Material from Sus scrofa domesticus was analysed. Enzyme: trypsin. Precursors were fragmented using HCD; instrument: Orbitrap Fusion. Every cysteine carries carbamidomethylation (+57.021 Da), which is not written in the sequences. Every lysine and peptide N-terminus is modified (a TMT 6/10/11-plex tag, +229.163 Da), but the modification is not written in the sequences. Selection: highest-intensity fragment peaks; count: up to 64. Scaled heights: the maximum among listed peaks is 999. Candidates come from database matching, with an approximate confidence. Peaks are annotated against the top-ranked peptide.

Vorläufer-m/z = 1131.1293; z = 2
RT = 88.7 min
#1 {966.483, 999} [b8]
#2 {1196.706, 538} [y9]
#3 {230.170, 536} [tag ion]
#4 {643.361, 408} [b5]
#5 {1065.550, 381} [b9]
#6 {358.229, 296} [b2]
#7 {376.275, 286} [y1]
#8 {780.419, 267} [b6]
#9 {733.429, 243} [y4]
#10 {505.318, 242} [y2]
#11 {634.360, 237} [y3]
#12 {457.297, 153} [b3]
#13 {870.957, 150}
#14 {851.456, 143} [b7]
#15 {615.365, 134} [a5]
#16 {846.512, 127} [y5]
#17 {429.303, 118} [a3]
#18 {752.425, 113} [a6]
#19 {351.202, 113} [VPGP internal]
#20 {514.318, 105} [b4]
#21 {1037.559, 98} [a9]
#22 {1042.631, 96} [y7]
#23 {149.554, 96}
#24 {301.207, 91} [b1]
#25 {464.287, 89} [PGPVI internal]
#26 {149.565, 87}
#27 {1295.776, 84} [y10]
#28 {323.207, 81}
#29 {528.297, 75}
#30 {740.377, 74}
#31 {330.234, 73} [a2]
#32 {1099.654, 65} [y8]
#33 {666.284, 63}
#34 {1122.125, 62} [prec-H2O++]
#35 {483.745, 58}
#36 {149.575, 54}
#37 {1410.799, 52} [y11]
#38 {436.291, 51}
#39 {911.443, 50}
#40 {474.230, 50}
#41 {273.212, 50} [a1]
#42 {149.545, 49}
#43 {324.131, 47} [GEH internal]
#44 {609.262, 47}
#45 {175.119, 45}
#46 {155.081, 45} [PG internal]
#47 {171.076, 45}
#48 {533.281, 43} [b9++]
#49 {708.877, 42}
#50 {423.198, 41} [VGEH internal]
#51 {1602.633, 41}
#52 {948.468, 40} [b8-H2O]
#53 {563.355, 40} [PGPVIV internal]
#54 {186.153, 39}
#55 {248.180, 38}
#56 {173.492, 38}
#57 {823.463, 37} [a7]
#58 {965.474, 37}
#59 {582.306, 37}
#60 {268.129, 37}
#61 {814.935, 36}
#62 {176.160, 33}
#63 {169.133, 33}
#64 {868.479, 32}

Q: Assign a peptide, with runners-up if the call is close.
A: AGVGEHADVPGPVIVEEK 0.99

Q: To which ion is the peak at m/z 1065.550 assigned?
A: That peak, m/z 1065.550, is b9: the first 9 residues (AGVGEHADV), charge 1+.

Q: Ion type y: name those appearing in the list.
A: y1, y2, y3, y4, y5, y7, y8, y9, y10 and y11.

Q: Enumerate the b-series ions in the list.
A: b1, b2, b3, b4, b5, b6, b7, b8 and b9.

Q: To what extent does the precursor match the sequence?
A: Theoretical m/z = 1131.1307, thus error = -1.3 ppm.